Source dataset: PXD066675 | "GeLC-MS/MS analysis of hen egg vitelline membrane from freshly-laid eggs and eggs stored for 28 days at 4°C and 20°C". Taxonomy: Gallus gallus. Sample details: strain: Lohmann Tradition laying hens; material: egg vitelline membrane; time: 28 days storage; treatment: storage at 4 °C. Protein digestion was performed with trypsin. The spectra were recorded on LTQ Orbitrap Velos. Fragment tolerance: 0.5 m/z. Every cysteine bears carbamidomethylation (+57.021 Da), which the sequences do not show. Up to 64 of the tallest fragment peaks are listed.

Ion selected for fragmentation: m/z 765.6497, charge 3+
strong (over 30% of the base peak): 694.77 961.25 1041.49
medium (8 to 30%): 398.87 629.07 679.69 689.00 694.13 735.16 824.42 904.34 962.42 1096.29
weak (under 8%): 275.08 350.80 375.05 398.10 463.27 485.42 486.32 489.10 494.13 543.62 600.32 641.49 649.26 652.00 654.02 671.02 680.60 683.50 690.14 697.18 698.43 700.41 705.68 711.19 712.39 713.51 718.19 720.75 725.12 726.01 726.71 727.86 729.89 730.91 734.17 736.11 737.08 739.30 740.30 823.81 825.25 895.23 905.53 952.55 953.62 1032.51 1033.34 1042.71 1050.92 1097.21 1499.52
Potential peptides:
1. DVCNCCETGNCEPPALSRR (very strong, 99%)
Mods: only the fixed ones; Monoisotopic mass: 2293.9297 Da; Precursor mass error: -1.0 ppm; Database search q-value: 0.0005; From protein: Zona pellucida sperm-binding protein 3 (ZP3, P79762); Species: Gallus gallus; Measured neutral mass: 2293.927 Da
Peak labels: [(375.05, "b3"), (398.87, "y7(2+)"), (629.07, "y11(2+)"), (649.26, "b5"), (679.69, "y12(2+)"), (694.77, "y17(3+)"), (735.16, "y13-H2O(2+) or y13-NH3(2+)"), (823.81, "y14(2+)"), (904.34, "y15(2+)"), (961.25, "y16(2+)"), (1096.29, "b9"), (1097.21, "b9 isotope"), (1499.52, "b12")]